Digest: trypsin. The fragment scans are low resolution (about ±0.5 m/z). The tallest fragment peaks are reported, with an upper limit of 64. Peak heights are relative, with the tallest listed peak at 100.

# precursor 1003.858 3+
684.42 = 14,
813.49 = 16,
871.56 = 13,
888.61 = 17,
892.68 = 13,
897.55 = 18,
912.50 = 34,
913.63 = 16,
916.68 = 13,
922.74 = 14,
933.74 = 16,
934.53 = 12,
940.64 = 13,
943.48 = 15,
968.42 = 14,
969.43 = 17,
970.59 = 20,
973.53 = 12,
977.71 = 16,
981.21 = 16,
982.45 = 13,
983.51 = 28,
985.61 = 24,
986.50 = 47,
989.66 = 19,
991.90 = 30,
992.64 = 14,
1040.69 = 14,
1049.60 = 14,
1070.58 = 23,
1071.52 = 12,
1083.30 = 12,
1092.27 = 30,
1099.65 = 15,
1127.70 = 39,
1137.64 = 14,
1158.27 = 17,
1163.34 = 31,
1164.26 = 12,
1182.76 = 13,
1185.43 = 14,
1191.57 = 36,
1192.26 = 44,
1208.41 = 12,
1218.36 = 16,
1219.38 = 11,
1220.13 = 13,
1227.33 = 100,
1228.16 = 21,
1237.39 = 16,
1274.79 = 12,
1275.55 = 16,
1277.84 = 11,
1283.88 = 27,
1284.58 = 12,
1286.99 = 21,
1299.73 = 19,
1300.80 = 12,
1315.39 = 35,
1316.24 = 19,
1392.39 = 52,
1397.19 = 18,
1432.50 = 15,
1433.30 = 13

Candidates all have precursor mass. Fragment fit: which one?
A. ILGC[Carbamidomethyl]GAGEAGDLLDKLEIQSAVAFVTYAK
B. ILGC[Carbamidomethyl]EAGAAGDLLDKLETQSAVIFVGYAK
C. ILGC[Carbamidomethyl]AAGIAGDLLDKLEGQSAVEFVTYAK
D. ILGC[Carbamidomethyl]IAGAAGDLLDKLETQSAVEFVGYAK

D, sequence ILGC[Carbamidomethyl]IAGAAGDLLDKLETQSAVEFVGYAK.

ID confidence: firm, 99%
Fragment annotation: y6 684.42; y7 813.49; y8 912.50; y8 M+1 913.63; b19++ 970.59; y9 983.51; b21++ 1049.60; y10 1070.58; y10 M+1 1071.52; y20++ 1092.27; y21++ 1127.70; y22++ 1163.34; y23++ 1191.57; y24++ 1227.33; b24++ 1237.39; y25++ 1283.88; b25++ 1286.99; y12 1299.73; y12 M+1 1300.80; b26++ 1315.39; y27++ 1392.39; b28++ 1432.50